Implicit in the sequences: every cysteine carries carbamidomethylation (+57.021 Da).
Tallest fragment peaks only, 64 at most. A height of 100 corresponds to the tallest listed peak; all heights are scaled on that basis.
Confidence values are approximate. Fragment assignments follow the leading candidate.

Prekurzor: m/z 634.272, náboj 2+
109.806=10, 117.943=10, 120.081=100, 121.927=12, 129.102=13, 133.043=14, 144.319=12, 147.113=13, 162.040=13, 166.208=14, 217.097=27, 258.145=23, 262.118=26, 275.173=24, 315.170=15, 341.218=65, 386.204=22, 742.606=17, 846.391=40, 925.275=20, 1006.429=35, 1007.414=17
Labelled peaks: 147.113: y(1); 275.173: y(2); 846.391: y(7); 1006.429: y(8); 262.118: b(2); 129.102: y(1)-H2O; 258.145: y(2)-NH3; 386.204: y(3)-H2O; 120.081: F immonium; 133.043: C(cam) immonium
Possible sequences:
  FNCDQQAEQK	strong, 90%
Elemental formula: C51H78N16O20S; Monoisotopic mass: 1266.5299 Da; Explained intensity: 57%; Bonds covered: 4 of 9; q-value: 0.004; Neutral mass: 1266.529 Da; Residues the ladder does not order: F1-N2, D4-E8

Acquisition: Protease used: trypsin. Spectra were acquired on Orbitrap Fusion Lumos.